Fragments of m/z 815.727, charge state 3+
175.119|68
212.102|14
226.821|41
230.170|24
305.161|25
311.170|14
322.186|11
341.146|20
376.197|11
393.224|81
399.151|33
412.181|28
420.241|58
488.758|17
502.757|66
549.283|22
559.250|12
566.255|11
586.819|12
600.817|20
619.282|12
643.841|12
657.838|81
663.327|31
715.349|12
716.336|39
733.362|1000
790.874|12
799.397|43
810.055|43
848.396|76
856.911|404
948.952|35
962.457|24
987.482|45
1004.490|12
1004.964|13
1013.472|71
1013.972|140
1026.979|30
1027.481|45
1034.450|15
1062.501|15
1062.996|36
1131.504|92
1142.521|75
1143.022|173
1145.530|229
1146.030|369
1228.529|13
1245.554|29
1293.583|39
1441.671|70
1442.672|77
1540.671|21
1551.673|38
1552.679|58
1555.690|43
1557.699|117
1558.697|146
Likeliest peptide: [+304.2071]-DENANRPVNPGEDPNEAFR
Reliability: 99%
Modifications: a TMTpro tag on the N-terminus
Molecular formula: C96[13C]7H158N30[15N]2O37
Calculated monoisotopic mass: 2444.1641 Da
Matched intensity: 66%
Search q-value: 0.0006
From protein: Hit locus orf4 (Bd0108, Q6MRH6)
Position in protein: 24-42
Ions assigned:
mz,ion
175.119,y1 +R
322.186,y2 +F
393.224,y3 +A
733.362,y6 +PNE
1034.450,y9 +GED
1131.504,y10 +P
566.255,y10^2
1245.554,y11 +N
1441.671,y13 +PV
948.952,y17^2
1013.472,y18^2 +E
420.241,b1 +[+304.2071]-D
549.283,b2 +E
663.327,b3 +N
502.757,b6^2 +ANR
600.817,b8^2 +PV
657.838,b9^2 +N
799.397,b12^2 +PGE
856.911,b13^2 +D
962.457,b15^2 +PN
1026.979,b16^2 +E
1062.501,b17^2 +A
305.161,y2-NH3
376.197,y3-NH3
619.282,y5-NH3
715.349,y6-H2O
716.336,y6-NH3
1228.529,y11-NH3
1004.964,y18-NH3^2
987.482,b6-NH3
810.055,parent-NH3^3
212.102,internal NP
311.170,internal PVN
341.146,internal PNE
399.151,internal PGED
412.181,internal PNEA
559.250,internal PNEAF
1013.972,y18^2+i
1027.481,b16^2+i
1062.996,b17^2+i
1442.672,y13+i

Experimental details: The digest was prepared with trypsin. The instrument in this experiment was Orbitrap Fusion Lumos.